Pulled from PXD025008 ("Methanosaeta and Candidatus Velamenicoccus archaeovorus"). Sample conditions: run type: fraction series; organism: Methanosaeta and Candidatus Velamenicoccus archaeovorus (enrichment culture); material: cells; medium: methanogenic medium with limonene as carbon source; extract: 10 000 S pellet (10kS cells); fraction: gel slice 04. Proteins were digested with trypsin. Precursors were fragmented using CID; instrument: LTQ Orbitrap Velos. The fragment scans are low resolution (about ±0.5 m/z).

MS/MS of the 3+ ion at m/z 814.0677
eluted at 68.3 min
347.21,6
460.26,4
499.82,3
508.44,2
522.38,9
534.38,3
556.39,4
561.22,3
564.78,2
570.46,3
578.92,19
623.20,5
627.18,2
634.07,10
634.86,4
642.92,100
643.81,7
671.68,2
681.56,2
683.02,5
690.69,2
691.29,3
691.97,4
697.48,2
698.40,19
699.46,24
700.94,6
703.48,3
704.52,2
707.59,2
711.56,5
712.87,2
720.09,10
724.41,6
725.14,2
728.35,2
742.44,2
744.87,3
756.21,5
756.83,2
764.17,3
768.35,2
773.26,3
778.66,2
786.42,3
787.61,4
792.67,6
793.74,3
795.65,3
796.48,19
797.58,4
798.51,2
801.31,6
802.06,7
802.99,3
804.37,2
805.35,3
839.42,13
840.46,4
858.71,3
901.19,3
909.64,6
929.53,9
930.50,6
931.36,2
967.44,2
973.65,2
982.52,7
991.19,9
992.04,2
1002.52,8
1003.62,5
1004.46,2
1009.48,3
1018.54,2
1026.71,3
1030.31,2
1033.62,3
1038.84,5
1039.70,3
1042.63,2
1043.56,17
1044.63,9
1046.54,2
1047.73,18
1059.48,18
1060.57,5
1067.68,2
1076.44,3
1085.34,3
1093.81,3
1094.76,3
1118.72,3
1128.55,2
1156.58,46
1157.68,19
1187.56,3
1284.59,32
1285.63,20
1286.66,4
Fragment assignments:
347.21  y3 +GDR
460.26  y4 +I
724.41  y6 +TY
839.42  y7 +D
1002.52  y8 +Y
1059.48  y9 +G
1187.56  y10 +Q
1284.59  y11 +P
642.92  y11^2
699.46  y12^2 +L
929.53  b8
1043.56  b9 +N
522.38  b9^2
1156.58  b10 +L
578.92  b10^2
720.09  b13^2 +PQG
991.19  b17^2
1047.73  b18^2 +I
840.46  y7 isotope
930.50  b8 isotope
1003.62  y8 isotope
1044.63  b9 isotope
1060.57  y9 isotope
1157.68  b10 isotope
1285.63  y11 isotope
Suggested sequence: AFAHEFILNLPQGYDTYIGDR
Confidence in the match: 99%
Elemental formula: C113H162N28O33
Theoretical neutral mass: 2439.1859 Da
Precursor error: -1.9 ppm
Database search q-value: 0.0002
Residues the ladder does not order: A1-L8, T16-Y17, G19-R21